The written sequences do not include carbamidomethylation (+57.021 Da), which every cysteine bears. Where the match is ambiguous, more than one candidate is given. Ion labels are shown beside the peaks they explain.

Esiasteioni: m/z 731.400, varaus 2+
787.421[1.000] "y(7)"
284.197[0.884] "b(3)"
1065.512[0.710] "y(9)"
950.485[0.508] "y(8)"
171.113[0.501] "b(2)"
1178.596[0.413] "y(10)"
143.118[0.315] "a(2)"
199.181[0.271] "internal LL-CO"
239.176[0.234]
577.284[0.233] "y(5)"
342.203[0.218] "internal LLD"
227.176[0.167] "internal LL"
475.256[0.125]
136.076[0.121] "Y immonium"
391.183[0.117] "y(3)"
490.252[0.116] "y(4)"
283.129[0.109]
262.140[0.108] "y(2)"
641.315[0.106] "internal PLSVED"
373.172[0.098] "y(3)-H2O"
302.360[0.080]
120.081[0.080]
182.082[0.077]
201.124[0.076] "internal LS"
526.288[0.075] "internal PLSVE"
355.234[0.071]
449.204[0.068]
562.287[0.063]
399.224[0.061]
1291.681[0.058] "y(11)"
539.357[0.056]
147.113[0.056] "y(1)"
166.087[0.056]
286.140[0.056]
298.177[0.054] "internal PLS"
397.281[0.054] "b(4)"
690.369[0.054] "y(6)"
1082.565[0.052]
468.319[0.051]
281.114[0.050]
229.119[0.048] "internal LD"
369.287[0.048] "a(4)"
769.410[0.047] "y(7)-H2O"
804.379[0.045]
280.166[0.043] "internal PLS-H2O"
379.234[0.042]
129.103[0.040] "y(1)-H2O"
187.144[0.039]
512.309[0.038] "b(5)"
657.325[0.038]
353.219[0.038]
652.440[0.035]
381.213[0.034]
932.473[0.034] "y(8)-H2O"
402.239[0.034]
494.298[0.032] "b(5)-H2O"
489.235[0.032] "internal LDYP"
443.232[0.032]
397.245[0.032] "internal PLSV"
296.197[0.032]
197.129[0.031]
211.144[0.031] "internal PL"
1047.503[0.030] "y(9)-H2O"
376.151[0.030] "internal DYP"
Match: GLLLDYPLSVEDK (near certain)
Molecular formula: C67H108N14O22; Calculated monoisotopic mass: 1460.7763 Da; Precursor neutral mass: 1460.785 Da

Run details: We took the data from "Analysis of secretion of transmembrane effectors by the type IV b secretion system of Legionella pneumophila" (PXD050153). The sample comes from Legionella pneumophila. Protein cleavage by trypsin. The fragmentation method was HCD, and the measurements were made on Q Exactive.